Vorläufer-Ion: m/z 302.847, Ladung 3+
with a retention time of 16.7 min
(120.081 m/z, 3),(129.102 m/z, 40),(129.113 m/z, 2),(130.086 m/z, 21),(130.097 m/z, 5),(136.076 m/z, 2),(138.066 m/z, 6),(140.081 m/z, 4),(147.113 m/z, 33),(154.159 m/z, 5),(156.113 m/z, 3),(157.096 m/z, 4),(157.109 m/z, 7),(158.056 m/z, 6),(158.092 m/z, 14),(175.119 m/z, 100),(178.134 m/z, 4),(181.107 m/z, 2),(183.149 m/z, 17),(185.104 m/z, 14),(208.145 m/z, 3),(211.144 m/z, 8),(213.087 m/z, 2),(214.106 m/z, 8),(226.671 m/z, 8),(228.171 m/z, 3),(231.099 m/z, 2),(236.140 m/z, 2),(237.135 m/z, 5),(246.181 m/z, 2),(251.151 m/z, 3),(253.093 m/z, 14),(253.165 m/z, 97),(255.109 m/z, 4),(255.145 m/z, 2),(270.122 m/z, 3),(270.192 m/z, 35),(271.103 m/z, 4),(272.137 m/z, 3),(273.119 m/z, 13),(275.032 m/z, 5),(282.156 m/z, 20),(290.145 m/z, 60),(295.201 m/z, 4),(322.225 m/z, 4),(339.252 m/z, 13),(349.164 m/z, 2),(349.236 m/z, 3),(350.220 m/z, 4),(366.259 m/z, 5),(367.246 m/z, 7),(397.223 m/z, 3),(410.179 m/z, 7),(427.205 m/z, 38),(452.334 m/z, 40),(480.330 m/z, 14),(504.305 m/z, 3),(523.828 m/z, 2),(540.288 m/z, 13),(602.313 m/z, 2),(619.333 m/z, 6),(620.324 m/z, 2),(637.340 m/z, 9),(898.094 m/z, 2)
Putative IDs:
  IRPLHDR	high, 99%
Modified residues: none; Calculated mass: 905.5195 Da; Intensity explained: 69%; Bond coverage: 6 of 6; Source protein: Co-chaperonin GroES (groES, B4EXE3); Location: 3-9; Protein's organism: Proteus mirabilis; Precursor neutral mass: 905.519 Da
Peak labels: 175.119 = y1 | 253.165 = b2-NH3 | 290.145 = y2 | 452.334 = a4 | 427.205 = y3 | 270.192 = b2 | 183.149 = internal-PL-CO | 158.092 = y1-NH3 | 480.330 = b4 | 253.093 = internal-HD | 540.288 = y4 | 273.119 = y2-NH3 | 339.252 = a3 | 637.340 = y5 | 214.106 = y3++ | 211.144 = internal-PL | 367.246 = b3 | 157.109 = y1-H2O | 410.179 = y3-NH3 | 619.333 = y5-H2O | 350.220 = b3-NH3 | 397.223 = y6++ | 272.137 = y2-H2O | 251.151 = internal-LH | 349.236 = b3-H2O | 504.305 = internal-RPLH | 129.113 = imm R

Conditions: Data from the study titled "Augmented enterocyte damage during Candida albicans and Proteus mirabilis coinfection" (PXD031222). The study covers Candida albicans and Proteus mirabilis HI4320. The proteins had been digested by trypsin. Instrument | Q Exactive HF.